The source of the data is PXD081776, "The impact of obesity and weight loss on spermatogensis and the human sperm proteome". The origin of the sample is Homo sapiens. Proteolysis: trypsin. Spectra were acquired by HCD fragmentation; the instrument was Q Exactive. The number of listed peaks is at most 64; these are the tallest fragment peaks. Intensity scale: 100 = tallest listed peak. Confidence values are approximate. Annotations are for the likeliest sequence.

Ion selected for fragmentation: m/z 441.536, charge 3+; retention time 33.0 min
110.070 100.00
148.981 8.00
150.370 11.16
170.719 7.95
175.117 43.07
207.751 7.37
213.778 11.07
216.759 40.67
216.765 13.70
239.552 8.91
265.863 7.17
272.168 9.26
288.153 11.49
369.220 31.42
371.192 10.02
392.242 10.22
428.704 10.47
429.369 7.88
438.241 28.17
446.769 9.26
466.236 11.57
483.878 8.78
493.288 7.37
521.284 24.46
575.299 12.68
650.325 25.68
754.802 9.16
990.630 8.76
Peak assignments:
- 175.117: y1
- 272.168: y2
- 369.220: y3
- 392.242: b1
- 521.284: b2
- 650.325: b3
- 438.241: y4-H3PO4
- 575.299: y5-H3PO4
- 288.153: y5-H3PO4²⁺
- 428.704: b5-H3PO4²⁺
- 493.288: a2
- 110.070: H immonium
ID: (tmtpro)-SEEHS(ph)PPR
Estimated confidence: 99%
Theoretical neutral mass: 1321.5988 Da
Intensity explained: 63%
Cleavages seen: 6 of 7
Species: Homo sapiens
Neutral mass: 1321.586 Da